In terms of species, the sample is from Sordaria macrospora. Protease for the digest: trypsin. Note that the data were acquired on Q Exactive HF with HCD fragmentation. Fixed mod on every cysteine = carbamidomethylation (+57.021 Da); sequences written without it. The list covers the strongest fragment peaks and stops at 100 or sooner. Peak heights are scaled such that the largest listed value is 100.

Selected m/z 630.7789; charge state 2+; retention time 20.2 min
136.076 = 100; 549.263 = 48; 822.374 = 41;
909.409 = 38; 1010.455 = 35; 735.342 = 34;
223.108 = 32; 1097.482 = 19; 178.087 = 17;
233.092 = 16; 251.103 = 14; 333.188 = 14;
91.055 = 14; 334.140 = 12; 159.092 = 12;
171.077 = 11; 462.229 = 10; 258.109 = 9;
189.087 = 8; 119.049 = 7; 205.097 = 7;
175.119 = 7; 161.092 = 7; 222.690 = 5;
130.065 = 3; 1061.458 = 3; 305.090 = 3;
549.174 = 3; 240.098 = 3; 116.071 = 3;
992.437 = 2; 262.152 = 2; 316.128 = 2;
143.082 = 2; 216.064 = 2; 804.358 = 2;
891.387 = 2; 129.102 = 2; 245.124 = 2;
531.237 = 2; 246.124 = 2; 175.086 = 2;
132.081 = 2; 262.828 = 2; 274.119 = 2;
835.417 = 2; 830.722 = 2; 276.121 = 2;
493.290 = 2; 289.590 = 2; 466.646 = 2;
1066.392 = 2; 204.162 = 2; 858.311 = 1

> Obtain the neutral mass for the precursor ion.
1259.543 Da, the result of (m/z minus 1.00728) times 2.

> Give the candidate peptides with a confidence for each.
YSTSSWSEASR, almost certain

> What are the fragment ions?
136.076 immonium Y, 159.092 immonium W, 161.092 int ST-CO, 171.077 int ST-H2O, 175.119 y1+, 189.087 int ST, 223.108 a2+, 233.092 b2-H2O+, 245.124 y2-NH3+, 246.124 int SW-CO, 251.103 b2+, 258.109 int STS-H2O, 262.152 y2+, 274.119 int SW, 276.121 int STS, 333.188 y3+, 334.140 b3-H2O+, 462.229 y4+, 549.263 y5+, 735.342 y6+, 804.358 y7-H2O+, 822.374 y7+, 891.387 y8-H2O+, 909.409 y8+, 992.437 y9-H2O+, 1010.455 y9+, 1097.482 y10+

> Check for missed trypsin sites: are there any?
Zero.

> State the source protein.
Uncharacterized protein (SMACR_08987, A0A8S9A3D3), residues 65 to 75.

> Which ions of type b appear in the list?
b2.

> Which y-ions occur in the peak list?
y1, y2, y3, y4, y5, y6, y7, y8, y9 and y10.